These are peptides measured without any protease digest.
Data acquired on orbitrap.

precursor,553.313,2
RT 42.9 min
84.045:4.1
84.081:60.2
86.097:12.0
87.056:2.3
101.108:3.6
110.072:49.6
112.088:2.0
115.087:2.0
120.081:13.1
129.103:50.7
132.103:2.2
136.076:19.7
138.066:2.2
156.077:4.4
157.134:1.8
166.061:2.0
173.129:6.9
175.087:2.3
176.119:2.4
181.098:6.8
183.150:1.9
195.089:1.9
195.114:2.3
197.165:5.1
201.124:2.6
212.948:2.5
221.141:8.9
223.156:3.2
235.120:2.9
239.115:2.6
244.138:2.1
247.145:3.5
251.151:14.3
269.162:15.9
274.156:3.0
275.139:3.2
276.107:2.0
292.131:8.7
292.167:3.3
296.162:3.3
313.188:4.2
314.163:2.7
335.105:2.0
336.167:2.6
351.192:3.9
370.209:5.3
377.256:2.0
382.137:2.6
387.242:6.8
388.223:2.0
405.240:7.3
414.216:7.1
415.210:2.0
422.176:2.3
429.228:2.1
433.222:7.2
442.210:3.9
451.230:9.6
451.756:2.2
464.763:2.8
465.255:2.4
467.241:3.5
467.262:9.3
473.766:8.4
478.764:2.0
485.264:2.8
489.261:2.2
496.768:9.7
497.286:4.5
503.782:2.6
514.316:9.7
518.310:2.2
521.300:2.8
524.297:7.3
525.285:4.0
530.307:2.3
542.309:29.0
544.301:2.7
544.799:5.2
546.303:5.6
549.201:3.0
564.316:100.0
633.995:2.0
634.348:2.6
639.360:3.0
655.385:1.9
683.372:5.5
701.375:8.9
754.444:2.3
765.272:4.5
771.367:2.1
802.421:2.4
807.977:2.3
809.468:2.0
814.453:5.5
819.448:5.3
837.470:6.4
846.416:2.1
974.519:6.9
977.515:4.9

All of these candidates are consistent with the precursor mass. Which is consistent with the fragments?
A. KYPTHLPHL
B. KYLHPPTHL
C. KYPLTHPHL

Choice B (KYLHPPTHL).

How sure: 99%
Peak annotations: [(84.081, "K-NH3 immonium"), (86.097, "L/I immonium"), (101.108, "a1"), (110.072, "H immonium"), (132.103, "y1"), (136.076, "Y immonium"), (195.114, "internal PP"), (235.120, "internal HP"), (239.115, "internal TH"), (251.151, "y2-H2O"), (269.162, "y2"), (274.156, "b2-H2O"), (275.139, "b2-NH3"), (292.167, "b2"), (296.162, "internal PPT"), (336.167, "internal PTH"), (351.192, "y6²⁺"), (370.209, "y3"), (377.256, "a3"), (387.242, "b3-H2O"), (388.223, "b3-NH3"), (414.216, "internal YLH"), (433.222, "internal HPPT"), (467.262, "y4"), (478.764, "b8-H2O²⁺"), (489.261, "y8²⁺"), (514.316, "a4"), (524.297, "b4-H2O"), (525.285, "b4-NH3"), (542.309, "b4"), (544.301, "prec-H2O²⁺"), (544.799, "prec-NH3²⁺"), (546.303, "y5-H2O"), (564.316, "y5"), (639.360, "b5"), (683.372, "y6-H2O"), (701.375, "y6"), (809.468, "a7"), (814.453, "y7"), (819.448, "b7-H2O"), (837.470, "b7"), (974.519, "b8"), (977.515, "y8")]